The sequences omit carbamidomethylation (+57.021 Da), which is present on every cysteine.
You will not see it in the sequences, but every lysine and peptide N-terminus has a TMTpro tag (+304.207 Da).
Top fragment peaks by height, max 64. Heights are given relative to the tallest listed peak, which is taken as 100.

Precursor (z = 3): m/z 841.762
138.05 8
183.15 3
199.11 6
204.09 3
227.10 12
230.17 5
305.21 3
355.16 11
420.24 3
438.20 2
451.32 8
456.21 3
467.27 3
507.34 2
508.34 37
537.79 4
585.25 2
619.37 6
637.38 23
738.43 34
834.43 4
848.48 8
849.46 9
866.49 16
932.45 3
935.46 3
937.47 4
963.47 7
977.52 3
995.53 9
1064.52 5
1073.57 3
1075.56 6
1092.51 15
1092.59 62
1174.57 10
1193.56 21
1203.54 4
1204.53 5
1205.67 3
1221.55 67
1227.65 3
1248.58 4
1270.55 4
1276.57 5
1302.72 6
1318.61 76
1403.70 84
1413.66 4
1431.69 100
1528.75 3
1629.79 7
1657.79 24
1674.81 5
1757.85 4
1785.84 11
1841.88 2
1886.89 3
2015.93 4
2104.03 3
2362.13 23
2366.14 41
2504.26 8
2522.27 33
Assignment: DREEEEEPLPEQTEGK (99%)
Elemental formula: C94[13C]14H173N23[15N]4O41
Explained intensity: 80%
Backbone bonds with an ion: 13 of 15
Source protein: WD repeat-containing protein 81 (Wdr81, D4A929)
Organism: Rattus norvegicus
Stretches of unproven order: R2-E4
Ions assigned:
| m/z | ion |
|---|---|
| 199.11 | int EP-CO |
| 227.10 | int EP |
| 305.21 | tag ion |
| 355.16 | int PEQ |
| 420.24 | b1 |
| 451.32 | y1 |
| 456.21 | int PEQT |
| 508.34 | y2 |
| 537.79 | y7-H2O++ |
| 585.25 | int PEQTE |
| 619.37 | y3-H2O |
| 637.38 | y3 |
| 738.43 | y4 |
| 834.43 | b4 |
| 848.48 | y5-H2O |
| 849.46 | y5-NH3 |
| 866.49 | y5 |
| 963.47 | b5 |
| 977.52 | y6-H2O |
| 995.53 | y6 |
| 1064.52 | a6 |
| 1075.56 | y7-NH3 |
| 1092.51 | b6 |
| 1092.59 | y7 |
| 1193.56 | a7 |
| 1203.54 | b7-H2O |
| 1204.53 | b7-NH3 |
| 1205.67 | y8 |
| 1221.55 | b7 |
| 1302.72 | y9 |
| 1318.61 | b8 |
| 1403.70 | a9 |
| 1431.69 | b9 |
| 1528.75 | b10 |
| 1629.79 | a11 |
| 1657.79 | b11 |
| 1757.85 | a12 |
| 1785.84 | b12 |
| 1886.89 | b13 |
| 2015.93 | b14 |
| 2104.03 | y15 |

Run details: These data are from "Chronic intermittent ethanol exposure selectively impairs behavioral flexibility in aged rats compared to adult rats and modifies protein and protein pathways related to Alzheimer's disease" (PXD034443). The sample was sourced from Rattus norvegicus. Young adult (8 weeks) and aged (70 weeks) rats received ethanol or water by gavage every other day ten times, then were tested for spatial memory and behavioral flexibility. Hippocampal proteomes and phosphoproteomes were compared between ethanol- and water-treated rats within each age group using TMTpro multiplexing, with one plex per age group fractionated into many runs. Sample details: material: hippocampus; time: young adult (8 weeks old at start); tmt mix: ethanol gavage and water gavage rats; fraction: 22. The digestion used trypsin. The spectra were recorded on Q Exactive HF.